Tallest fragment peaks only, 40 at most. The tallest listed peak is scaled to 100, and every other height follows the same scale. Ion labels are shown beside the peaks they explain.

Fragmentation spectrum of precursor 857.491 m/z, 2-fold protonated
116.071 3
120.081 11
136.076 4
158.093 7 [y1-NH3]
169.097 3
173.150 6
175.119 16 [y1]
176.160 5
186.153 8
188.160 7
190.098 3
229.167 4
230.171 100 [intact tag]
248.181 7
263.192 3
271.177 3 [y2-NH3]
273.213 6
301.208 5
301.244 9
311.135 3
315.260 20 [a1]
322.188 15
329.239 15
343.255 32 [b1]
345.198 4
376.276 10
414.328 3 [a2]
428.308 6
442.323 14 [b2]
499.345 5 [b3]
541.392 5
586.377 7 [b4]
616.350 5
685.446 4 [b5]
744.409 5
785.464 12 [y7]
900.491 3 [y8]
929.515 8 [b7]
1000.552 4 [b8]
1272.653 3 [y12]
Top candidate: [TMT6plex]-LVGSVEDAVQAQLR, high
PTMs: a TMT 6/10/11-plex tag on the N-terminus; Theoretical neutral mass: 1712.9624 Da; Share of listed intensity explained: 61%; Bonds covered: 9 of 13; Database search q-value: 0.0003; From protein: phenylalanine--tRNA ligase (EMIHUDRAFT_432334, R1C468); Protein positions: 147-160; Organism: Emiliania huxleyi; Neutral mass: 1712.967 Da; Order not shown by the fragments: V9-L13

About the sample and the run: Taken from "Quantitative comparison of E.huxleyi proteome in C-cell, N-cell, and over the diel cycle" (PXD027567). Sample: Emiliania huxleyi. The digestion used trypsin. Measured on Q Exactive HF (HCD).